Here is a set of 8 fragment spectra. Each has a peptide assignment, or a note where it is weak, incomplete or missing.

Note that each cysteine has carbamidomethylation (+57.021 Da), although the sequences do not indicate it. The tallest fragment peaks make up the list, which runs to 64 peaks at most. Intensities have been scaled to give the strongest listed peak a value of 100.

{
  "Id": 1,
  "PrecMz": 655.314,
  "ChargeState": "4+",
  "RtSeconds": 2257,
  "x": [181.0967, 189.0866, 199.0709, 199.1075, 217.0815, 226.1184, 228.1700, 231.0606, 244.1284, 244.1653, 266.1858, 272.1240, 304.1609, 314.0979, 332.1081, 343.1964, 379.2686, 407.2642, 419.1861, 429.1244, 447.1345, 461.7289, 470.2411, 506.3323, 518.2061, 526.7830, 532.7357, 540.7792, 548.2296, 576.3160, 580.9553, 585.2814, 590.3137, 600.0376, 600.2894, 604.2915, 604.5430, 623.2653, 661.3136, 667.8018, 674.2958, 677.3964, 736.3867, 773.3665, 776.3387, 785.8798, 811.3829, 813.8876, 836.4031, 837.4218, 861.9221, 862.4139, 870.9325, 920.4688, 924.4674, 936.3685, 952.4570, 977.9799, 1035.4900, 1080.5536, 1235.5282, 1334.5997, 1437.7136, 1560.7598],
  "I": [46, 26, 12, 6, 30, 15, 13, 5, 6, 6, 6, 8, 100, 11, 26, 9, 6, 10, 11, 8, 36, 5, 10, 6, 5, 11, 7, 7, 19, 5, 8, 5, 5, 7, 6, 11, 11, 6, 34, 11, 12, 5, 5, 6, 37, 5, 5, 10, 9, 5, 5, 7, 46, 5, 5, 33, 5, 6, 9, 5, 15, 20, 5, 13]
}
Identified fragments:
| m/z | ion |
|---|---|
| 304.1609 | y2 |
| 419.1861 | y3 |
| 548.2296 | y4 |
| 661.3136 | y5 |
| 776.3387 | y6 |
| 936.3685 | y7 |
| 532.7357 | y8++ |
| 1235.5282 | y10 |
| 1334.5997 | y11 |
| 667.8018 | y11++ |
| 1560.7598 | y13 |
| 244.1284 | b4++ |
Best candidate: [Carbamyl]-VKDTEDVPMILVGNKCDLEDER
Assignment confidence: almost certain, 99%
Lower-ranked matches: none
Modifications: carbamylation on the N-terminus
From protein: Ras-related protein Rap-1A (RAP1A, P62834)
Organism: Homo sapiens

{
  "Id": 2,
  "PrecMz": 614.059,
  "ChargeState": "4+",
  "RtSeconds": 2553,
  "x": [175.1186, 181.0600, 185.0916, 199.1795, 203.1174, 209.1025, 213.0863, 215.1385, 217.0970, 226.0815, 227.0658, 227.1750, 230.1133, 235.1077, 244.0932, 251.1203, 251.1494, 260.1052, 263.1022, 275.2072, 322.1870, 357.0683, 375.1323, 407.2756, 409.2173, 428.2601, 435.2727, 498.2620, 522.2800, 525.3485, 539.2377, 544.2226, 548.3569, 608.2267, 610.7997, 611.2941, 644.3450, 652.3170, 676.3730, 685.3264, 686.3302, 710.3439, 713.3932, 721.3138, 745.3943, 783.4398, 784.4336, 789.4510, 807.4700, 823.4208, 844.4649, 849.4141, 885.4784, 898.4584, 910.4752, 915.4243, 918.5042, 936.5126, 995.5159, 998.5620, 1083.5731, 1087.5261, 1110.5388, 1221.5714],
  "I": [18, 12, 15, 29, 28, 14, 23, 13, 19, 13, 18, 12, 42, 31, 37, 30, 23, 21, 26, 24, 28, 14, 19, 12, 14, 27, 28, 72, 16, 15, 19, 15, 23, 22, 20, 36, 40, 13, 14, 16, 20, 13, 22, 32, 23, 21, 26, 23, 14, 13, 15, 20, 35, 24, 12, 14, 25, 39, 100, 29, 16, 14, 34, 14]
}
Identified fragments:
| m/z | ion |
|---|---|
| 275.2072 | y2 |
| 525.3485 | y4 |
| 783.4398 | y6 |
| 898.4584 | y7 |
| 995.5159 | y8 |
| 498.2620 | y8++ |
| 1110.5388 | y9 |
| 685.3264 | y11++ |
| 227.1750 | b2 |
| 435.2727 | b4 |
| 548.3569 | b5 |
| 807.4700 | b8 |
| 936.5126 | b9 |
| 1083.5731 | b10 |
| 1221.5714 | y10-NH3 |
| 610.7997 | y10-H2O++ |
| 611.2941 | y10-NH3++ |
| 789.4510 | b8-H2O |
| 918.5042 | b9-H2O |
| 199.1795 | a2 |
| 407.2756 | a4 |
| 322.1870 | internal-LAH |
| 375.1323 | internal-MQD |
| 409.2173 | internal-HLTG |
| 608.2267 | internal-PDEEH |
| 721.3138 | internal-PDEEHL |
Best candidate: ILAHLTGTEFMQDPDEEHLKK selected as M+1
Assignment confidence: highly likely, 90%
Lower-ranked matches: none
Modifications: none
From protein: PDZ and LIM domain protein 7 (PDLIM7, Q9NR12)
Organism: Homo sapiens

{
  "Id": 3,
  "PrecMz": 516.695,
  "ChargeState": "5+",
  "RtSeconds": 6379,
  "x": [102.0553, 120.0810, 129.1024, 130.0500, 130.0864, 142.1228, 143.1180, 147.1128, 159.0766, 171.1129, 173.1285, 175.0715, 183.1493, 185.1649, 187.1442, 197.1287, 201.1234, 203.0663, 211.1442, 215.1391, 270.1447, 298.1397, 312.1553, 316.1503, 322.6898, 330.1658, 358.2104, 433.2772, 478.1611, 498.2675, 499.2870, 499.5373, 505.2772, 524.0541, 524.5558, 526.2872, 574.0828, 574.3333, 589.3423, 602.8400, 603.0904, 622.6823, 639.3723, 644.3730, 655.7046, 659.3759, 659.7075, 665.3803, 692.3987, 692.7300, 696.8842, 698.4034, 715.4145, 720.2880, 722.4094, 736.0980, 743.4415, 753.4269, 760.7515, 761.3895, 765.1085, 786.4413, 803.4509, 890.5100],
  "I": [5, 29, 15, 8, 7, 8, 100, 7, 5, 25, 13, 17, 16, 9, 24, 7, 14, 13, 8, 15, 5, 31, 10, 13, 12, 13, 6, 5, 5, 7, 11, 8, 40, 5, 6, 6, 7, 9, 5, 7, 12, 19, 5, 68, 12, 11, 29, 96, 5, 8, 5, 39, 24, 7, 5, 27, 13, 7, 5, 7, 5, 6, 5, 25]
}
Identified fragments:
| m/z | ion |
|---|---|
| 147.1128 | y1 |
| 589.3423 | y5 |
| 761.3895 | y7 |
| 665.3803 | y18+++ |
| 698.4034 | y19+++ |
| 736.0980 | y20+++ |
| 765.1085 | y21+++ |
| 803.4509 | y22+++ |
| 171.1129 | b2 |
| 129.1024 | y1-H2O |
| 130.0864 | y1-NH3 |
| 143.1180 | a2 |
| 298.1397 | internal-DSL-H2O |
| 316.1503 | internal-DSL |
| 102.0553 | immonium E |
Best candidate: AVDSLVPIGRGQRELIIGDRQTGK selected as M+1
Assignment confidence: highly likely, 90%
Lower-ranked matches: none
Modifications: none
From protein: ATP synthase F(1) complex subunit alpha, mitochondrial (ATP5F1A, P25705)
Organism: Homo sapiens

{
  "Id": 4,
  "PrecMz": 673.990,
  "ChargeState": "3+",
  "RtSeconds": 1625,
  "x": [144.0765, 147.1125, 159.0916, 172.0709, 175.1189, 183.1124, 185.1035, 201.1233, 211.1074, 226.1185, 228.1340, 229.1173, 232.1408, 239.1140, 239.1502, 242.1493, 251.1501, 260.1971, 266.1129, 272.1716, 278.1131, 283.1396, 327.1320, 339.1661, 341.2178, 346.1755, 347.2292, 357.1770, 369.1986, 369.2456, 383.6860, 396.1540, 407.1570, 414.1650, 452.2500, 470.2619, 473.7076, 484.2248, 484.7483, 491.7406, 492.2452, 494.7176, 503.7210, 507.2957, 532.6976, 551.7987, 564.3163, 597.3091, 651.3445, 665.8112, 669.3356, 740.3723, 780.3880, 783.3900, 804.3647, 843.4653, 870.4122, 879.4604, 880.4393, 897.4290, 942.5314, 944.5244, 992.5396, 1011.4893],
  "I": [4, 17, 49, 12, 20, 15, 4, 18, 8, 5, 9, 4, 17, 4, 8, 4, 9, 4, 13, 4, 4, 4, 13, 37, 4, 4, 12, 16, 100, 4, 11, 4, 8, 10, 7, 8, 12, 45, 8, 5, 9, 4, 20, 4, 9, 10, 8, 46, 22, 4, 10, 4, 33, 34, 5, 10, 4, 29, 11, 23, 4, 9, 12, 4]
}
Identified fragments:
| m/z | ion |
|---|---|
| 175.1189 | y1 |
| 232.1408 | y2 |
| 369.1986 | y3 |
| 185.1035 | y3++ |
| 484.2248 | y4 |
| 597.3091 | y5 |
| 783.3900 | y6 |
| 897.4290 | y7 |
| 804.3647 | y13++ |
| 172.0709 | b1 |
| 383.6860 | y6-NH3++ |
| 283.1396 | b2-NH3 |
| 144.0765 | a1 |
| 272.1716 | a2 |
| 201.1233 | internal-LD-CO |
| 228.1340 | internal-LN |
| 229.1173 | internal-LD |
| 239.1140 | internal-HT |
| 251.1501 | internal-LH |
| 339.1661 | internal-ELN-H2O |
| 357.1770 | internal-ELN |
| 159.0916 | immonium W |
Best candidate: [Carbamyl]-QKLHTDDELNWLDHGR
Assignment confidence: almost certain, 99%
Lower-ranked matches: none
Modifications: carbamylation on the N-terminus
From protein: Talin-1 (TLN1, Q9Y490)
Organism: Homo sapiens

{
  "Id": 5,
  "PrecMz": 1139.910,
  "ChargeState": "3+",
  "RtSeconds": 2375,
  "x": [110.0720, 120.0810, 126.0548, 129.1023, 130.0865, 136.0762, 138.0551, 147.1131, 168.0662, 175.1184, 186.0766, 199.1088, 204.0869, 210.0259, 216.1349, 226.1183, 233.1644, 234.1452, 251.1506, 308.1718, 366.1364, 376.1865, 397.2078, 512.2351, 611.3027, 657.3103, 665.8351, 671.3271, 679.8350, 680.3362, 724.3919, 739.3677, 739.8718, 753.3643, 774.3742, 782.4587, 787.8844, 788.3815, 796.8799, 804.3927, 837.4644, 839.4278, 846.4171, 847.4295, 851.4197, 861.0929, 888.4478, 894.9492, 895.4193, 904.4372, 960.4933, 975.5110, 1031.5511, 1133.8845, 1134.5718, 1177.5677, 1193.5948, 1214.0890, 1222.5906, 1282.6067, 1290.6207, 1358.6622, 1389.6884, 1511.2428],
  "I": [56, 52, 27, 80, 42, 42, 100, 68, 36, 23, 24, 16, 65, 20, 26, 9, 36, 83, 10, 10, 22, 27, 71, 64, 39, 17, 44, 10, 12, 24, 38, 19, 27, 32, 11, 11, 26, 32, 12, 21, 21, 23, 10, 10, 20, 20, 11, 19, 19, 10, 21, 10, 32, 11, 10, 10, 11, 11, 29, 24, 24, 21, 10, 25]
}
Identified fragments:
| m/z | ion |
|---|---|
| 147.1131 | y1 |
| 234.1452 | y2 |
| 397.2078 | y3 |
| 199.1088 | y3++ |
| 512.2351 | y4 |
| 611.3027 | y5 |
| 724.3919 | y6 |
| 837.4644 | y7 |
| 1031.5511 | y9 |
| 376.1865 | b3 |
| 804.3927 | b7 |
| 960.4933 | b8 |
| 1358.6622 | b11 |
| 679.8350 | b11++ |
| 753.3643 | b12++ |
| 796.8799 | b13++ |
| 1193.5948 | b20++ |
| 1290.6207 | b22++ |
| 129.1023 | y1-H2O |
| 130.0865 | y1-NH3 |
| 216.1349 | y2-H2O |
| 847.4295 | y15-H2O++ |
| 671.3271 | b11-NH3++ |
| 787.8844 | b13-H2O++ |
| 788.3815 | b13-NH3++ |
| 894.9492 | b15-H2O++ |
| 233.1644 | a2 |
| 1133.8845 | parent-NH3+++ |
| 251.1506 | internal-HI |
| 308.1718 | internal-GHI |
| 110.0720 | immonium H |
| 120.0810 | immonium F |
| 136.0762 | immonium Y |
| 680.3362 | b11++ 13C |
Best candidate: LFDANKDRFNHFSLTLNTNHGHILVDYSK selected as M+1
Assignment confidence: more likely than not, 80%
Lower-ranked matches: none

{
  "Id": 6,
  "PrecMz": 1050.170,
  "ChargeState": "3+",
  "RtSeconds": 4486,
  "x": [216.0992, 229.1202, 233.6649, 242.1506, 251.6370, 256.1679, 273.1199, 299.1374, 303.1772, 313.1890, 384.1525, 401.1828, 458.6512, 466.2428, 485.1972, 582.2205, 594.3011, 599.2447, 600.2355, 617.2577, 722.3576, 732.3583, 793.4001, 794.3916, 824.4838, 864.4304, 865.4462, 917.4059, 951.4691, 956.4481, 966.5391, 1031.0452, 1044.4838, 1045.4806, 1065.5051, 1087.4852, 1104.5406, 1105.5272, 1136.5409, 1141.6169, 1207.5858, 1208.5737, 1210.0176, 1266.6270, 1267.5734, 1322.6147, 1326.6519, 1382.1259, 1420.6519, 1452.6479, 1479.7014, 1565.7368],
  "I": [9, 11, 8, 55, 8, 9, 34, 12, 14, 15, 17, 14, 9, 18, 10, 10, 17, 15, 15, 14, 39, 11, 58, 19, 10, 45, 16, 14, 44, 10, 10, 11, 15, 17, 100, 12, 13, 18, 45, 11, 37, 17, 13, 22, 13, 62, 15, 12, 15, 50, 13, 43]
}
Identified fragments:
| m/z | ion |
|---|---|
| 303.1772 | y2 |
| 466.2428 | y3 |
| 594.3011 | y4 |
| 722.3576 | y5 |
| 793.4001 | y6 |
| 864.4304 | y7 |
| 951.4691 | y8 |
| 1065.5051 | y9 |
| 1136.5409 | y10 |
| 1207.5858 | y11 |
| 1322.6147 | y12 |
| 1565.7368 | y15 |
| 216.0992 | b2 |
| 273.1199 | b3 |
| 401.1828 | b4 |
| 617.2577 | b6 |
| 384.1525 | b4-NH3 |
| 485.1972 | b5-NH3 |
| 599.2447 | b6-H2O |
| 600.2355 | b6-NH3 |
| 242.1506 | internal-LQ |
Best candidate: QSGQTDPLQKEELQSGVDAANSAAQQYQR selected as M+1
Assignment confidence: about even, 55%
Lower-ranked matches: QSGQTDPLQ[Deamidated]KEELQSGVDAANSAAQQYQR [less likely, 20%]; QSGQTDPLQKEELQ[Deamidated]SGVDAANSAAQQYQR [less likely, 10%]
From protein: Ras GTPase-activating-like protein IQGAP1 (IQGAP1, P46940)
Organism: Homo sapiens

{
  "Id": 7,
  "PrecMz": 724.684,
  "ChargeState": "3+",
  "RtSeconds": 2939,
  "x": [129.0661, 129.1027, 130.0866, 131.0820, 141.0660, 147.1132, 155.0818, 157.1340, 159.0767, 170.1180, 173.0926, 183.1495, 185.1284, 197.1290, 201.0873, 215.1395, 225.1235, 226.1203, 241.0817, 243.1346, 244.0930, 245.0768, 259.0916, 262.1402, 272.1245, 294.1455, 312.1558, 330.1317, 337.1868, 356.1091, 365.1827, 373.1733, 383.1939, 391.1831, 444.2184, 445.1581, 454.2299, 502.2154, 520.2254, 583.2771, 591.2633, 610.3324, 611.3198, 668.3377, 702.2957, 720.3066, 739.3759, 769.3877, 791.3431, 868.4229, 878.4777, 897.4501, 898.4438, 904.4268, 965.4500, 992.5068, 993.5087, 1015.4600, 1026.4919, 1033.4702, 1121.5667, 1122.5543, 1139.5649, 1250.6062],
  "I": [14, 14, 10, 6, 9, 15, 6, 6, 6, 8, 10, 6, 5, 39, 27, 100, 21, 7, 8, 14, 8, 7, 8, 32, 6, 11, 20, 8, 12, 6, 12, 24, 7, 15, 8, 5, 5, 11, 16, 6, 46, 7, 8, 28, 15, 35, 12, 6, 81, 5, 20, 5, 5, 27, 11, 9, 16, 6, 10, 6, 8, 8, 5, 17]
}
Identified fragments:
| m/z | ion |
|---|---|
| 147.1132 | y1 |
| 262.1402 | y2 |
| 391.1831 | y3 |
| 520.2254 | y4 |
| 591.2633 | y5 |
| 720.3066 | y6 |
| 791.3431 | y7 |
| 904.4268 | y8 |
| 1033.4702 | y9 |
| 965.4500 | y17++ |
| 243.1346 | b2 |
| 1139.5649 | b10 |
| 129.1027 | y1-H2O |
| 130.0866 | y1-NH3 |
| 373.1733 | y3-H2O |
| 502.2154 | y4-H2O |
| 702.2957 | y6-H2O |
| 1015.4600 | y9-H2O |
| 225.1235 | b2-H2O |
| 312.1558 | b3-H2O |
| 383.1939 | b4-H2O |
| 668.3377 | b6-H2O |
| 878.4777 | b8-H2O |
| 993.5087 | b9-NH3 |
| 1121.5667 | b10-H2O |
| 1122.5543 | b10-NH3 |
| 1250.6062 | b11-H2O |
| 215.1395 | a2 |
| 131.0820 | internal-SA-CO |
| 141.0660 | internal-SA-H2O |
| 157.1340 | internal-IA-CO |
| 159.0767 | internal-SA |
| 173.0926 | internal-AE-CO |
| 185.1284 | internal-IA |
| 201.0873 | internal-AE |
| 241.0817 | internal-EQ[Deamidated]-H2O |
| 244.0930 | internal-NE |
| 245.0768 | internal-ED |
| 259.0916 | internal-EQ[Deamidated] |
| 272.1245 | internal-AEA |
| 330.1317 | internal-EAE |
| 444.2184 | internal-SAER |
| 445.1581 | internal-AEED |
| 454.2299 | internal-PLNE |
| 583.2771 | internal-PLNEQ[Deamidated] |
Best candidate: ELSAERPLNEQ[Deamidated]IAEAEEDK
Assignment confidence: almost certain, 98%
Lower-ranked matches: none
Modifications: deamidation on Q11
From protein: Secretogranin-3 (SCG3, Q8WXD2)
Organism: Homo sapiens

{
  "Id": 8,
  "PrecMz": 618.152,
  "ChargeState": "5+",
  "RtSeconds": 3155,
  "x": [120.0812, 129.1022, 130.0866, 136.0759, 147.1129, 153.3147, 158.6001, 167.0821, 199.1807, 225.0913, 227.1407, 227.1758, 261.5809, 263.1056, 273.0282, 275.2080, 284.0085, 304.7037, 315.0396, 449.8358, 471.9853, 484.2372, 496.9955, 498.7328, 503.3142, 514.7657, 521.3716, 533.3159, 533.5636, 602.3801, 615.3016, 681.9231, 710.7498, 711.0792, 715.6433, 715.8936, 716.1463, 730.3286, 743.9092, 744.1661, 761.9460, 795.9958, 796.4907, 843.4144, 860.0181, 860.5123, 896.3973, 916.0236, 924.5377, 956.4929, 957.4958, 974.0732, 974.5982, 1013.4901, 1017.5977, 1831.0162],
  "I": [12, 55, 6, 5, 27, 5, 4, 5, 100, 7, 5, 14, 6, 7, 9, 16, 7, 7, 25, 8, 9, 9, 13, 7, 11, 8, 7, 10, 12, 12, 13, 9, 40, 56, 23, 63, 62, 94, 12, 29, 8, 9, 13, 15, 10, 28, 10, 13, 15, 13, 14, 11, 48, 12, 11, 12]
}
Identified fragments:
| m/z | ion |
|---|---|
| 147.1129 | y1 |
| 275.2080 | y2 |
| 503.3142 | y4 |
| 602.3801 | y5 |
| 974.5982 | y8 |
| 681.9231 | y11++ |
| 795.9958 | y13++ |
| 860.0181 | y14++ |
| 710.7498 | y18+++ |
| 227.1758 | b2 |
| 956.4929 | b8 |
| 129.1022 | y1-H2O |
| 130.0866 | y1-NH3 |
| 860.5123 | y7-NH3 |
| 199.1807 | a2 |
| 120.0812 | immonium F |
| 711.0792 | y18+++ 13C |
| 796.4907 | y13++ 13C |
| 957.4958 | b8 13C |
Best candidate: LIGRTWNDPSVQQDIKFLPFKVVEKK selected as M+1
Assignment confidence: more likely than not, 65%
Lower-ranked matches: LIGRTWNDPSVQQ[Deamidated]DIKFLPFKVVEKK [less likely, 10%]; LIGRTWNDPSVQ[Deamidated]QDIKFLPFKVVEKK [less likely, 10%]
From protein: Endoplasmic reticulum chaperone BiP (HSPA5, P11021)
Organism: Homo sapiens

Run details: Sample: Homo sapiens. Protease: trypsin. MS/MS fragmentation: HCD.